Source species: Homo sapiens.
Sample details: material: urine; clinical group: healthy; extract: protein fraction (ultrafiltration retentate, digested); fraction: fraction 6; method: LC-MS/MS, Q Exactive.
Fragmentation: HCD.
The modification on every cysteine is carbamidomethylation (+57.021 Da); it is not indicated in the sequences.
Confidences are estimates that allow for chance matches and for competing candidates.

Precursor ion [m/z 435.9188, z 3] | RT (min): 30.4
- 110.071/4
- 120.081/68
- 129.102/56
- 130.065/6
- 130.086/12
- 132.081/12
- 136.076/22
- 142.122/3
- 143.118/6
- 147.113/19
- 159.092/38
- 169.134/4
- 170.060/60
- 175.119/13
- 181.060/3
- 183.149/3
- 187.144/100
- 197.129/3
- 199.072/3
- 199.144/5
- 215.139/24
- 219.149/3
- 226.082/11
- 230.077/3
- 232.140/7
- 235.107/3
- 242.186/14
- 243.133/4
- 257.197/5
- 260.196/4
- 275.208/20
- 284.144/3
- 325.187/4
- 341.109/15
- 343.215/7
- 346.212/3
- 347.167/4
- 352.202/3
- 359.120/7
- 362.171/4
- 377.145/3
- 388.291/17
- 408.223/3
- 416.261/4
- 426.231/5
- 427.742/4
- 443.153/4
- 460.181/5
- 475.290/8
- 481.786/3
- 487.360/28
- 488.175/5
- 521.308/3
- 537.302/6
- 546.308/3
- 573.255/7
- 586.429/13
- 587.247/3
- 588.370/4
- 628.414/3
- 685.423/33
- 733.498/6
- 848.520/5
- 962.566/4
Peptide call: TLENDFVVLKK
Reliability: high, 99%
Next best: none close
PTMs: none | Share of listed intensity explained: 60% | Backbone bonds with an ion: 9 of 10 | Protein's organism: Homo sapiens
Matched peaks: 147.113: y(1), 275.208: y(2), 388.291: y(3), 487.360: y(4), 586.429: y(5), 733.498: y(6), 848.520: y(7), 962.566: y(8), 481.786: y(8)^2, 546.308: y(9)^2, 215.139: b(2), 573.255: b(5), 129.102: y(1)-H2O, 130.086: y(1)-NH3, 257.197: y(2)-H2O, 537.302: y(9)-H2O^2, 197.129: b(2)-H2O, 187.144: a(2), 199.144: internal VV, 230.077: internal ND, 242.186: internal LK, 243.133: internal LE, 341.109: internal END-H2O, 346.212: internal FVV, 359.120: internal END, 362.171: internal DFV, 377.145: internal NDF, 120.081: immonium F